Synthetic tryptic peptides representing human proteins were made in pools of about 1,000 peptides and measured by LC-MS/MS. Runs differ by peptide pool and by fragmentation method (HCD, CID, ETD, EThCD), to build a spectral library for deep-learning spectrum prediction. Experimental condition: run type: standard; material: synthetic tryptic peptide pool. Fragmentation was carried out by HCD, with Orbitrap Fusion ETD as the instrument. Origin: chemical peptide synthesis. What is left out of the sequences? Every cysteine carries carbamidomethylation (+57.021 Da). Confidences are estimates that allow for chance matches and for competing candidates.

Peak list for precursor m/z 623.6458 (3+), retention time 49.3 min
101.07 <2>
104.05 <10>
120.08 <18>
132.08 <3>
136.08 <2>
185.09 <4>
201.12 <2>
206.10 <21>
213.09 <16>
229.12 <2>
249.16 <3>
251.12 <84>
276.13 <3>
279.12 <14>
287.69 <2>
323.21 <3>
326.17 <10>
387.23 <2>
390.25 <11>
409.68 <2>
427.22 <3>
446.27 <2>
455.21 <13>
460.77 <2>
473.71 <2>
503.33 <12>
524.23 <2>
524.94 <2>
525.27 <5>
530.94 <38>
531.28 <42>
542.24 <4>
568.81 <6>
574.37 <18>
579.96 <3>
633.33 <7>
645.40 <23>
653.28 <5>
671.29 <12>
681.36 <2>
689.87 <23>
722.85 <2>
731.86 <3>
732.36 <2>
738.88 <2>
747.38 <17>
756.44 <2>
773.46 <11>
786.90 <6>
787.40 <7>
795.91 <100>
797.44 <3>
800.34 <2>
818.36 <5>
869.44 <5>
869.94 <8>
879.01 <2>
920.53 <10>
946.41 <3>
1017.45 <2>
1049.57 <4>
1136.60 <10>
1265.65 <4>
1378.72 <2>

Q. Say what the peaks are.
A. 101.07 is imm Q, 104.05 is imm M, 120.08 is imm F, 185.09 is PD-CO internal, 201.12 is IS internal, 213.09 is PD internal, 229.12 is DL internal, 251.12 is a2, 276.13 is FQ internal, 279.12 is b2, 287.69 is y5++, 323.21 is y6++, 326.17 is PDL internal, 387.23 is y7++, 390.25 is y3, 455.21 is PDLE internal, 460.77 is y8++, 503.33 is y4, 530.94 is y14+++, 531.28 is y14+++ M+1, 542.24 is PDLES internal, 568.81 is y10++, 574.37 is y5, 579.96 is y15+++, 633.33 is y11++, 645.40 is y6, 671.29 is PDLESE internal, 689.87 is y12++, 738.88 is y13-NH3++, 747.38 is y13++, 756.44 is y7-NH3, 773.46 is y7, 786.90 is y14-H2O++, 787.40 is y14-NH3++, 795.91 is y14++, 869.44 is y15++, 869.94 is y15++ M+1, 920.53 is y8, 1049.57 is y9, 1136.60 is y10, 1265.65 is y11, 1378.72 is y12

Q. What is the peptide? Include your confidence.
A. MFPDLESEFQAAISRK [0.99]